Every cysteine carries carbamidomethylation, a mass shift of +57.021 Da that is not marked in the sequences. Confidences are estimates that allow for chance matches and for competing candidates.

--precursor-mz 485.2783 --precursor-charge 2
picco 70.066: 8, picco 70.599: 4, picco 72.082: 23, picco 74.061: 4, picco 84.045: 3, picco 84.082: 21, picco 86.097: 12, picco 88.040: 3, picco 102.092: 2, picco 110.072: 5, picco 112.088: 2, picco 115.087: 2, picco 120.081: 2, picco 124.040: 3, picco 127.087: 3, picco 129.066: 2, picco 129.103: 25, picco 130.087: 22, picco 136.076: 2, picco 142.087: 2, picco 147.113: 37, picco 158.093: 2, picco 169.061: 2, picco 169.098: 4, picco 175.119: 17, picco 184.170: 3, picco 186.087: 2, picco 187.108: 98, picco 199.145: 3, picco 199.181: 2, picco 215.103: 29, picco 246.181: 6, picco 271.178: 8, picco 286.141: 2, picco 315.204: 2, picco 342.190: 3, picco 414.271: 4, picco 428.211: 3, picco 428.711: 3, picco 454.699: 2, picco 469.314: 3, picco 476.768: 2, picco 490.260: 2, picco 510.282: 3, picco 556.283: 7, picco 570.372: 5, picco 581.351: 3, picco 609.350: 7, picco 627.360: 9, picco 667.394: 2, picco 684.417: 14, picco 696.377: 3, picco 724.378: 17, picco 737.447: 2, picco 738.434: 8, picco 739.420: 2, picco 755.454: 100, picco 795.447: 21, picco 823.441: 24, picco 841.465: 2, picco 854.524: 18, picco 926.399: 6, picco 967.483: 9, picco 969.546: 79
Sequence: DVANRPAVK
Conf.: very strong
PTMs: none
Theoretical neutral mass: 968.5403 Da
Cleavages seen: 7 of 8
Neutral mass: 968.542 Da
Peaks accounted for: imm P at 70.066 | imm V at 72.082 | imm K-NH3 at 84.082 | a1 at 88.040 | imm R-NH3 at 112.088 | y1-H2O at 129.103 | y1-NH3 at 130.087 | y1 at 147.113 | AN-CO internal at 158.093 | PA internal at 169.098 | AN internal at 186.087 | a2 at 187.108 | b2 at 215.103 | y2 at 246.181 | b3 at 286.141 | ANR internal at 342.190 | y4 at 414.271 | p-NH3^2+ at 476.768 | b5 at 556.283 | y5 at 570.372 | y6-NH3 at 667.394 | y6 at 684.417 | a7 at 696.377 | b7 at 724.378 | y7-NH3 at 738.434 | y7 at 755.454 | a8 at 795.447 | b8 at 823.441 | y8 at 854.524 | p at 969.546

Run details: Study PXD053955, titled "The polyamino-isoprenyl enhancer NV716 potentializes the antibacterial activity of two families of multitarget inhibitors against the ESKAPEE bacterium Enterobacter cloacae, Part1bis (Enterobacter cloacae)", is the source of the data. organism=Enterobacter cloacae. Digest: trypsin. These spectra were measured on Q Exactive Plus. Processing: isotope clusters collapsed and converted to charge 1; other peaks left as measured.